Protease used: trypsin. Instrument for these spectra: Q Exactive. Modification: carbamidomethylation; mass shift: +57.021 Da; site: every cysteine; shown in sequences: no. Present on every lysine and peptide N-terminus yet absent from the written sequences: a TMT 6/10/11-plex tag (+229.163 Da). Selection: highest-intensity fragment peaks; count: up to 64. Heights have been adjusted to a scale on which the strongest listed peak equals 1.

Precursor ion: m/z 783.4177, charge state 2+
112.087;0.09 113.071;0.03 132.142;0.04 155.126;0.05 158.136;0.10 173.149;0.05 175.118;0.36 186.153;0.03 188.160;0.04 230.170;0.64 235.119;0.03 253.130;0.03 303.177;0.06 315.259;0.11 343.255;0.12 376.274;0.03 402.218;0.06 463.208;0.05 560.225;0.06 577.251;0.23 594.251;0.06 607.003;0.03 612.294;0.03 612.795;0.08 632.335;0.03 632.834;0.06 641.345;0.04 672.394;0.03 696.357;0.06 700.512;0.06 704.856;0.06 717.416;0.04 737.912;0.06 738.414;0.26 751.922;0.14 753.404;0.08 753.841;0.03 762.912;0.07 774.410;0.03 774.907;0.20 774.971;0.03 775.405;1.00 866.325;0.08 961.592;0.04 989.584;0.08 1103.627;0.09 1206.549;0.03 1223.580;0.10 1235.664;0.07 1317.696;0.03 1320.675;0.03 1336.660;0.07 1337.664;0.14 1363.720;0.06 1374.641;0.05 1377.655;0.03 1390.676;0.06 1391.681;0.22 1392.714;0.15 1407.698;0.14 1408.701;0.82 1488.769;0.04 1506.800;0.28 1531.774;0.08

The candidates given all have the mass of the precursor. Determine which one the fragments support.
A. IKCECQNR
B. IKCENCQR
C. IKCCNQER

B.

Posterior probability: 99%
Labelled peaks: 230.170: whole tag, 175.118: y(1), 577.251: y(4), 774.907: prec-NH3++, 343.255: b(1), 315.259: a(1), 1223.580: y(7), 1103.627: b(5), 112.087: R-NH3 immonium, 866.325: y(6), 989.584: b(4), 696.357: b(7)++, 303.177: y(2), 560.225: y(4)-NH3, 700.512: b(2), 463.208: y(3), 961.592: a(4), 774.410: prec-H2O++, 1206.549: y(7)-NH3, 632.335: b(6)++, 612.294: y(7)++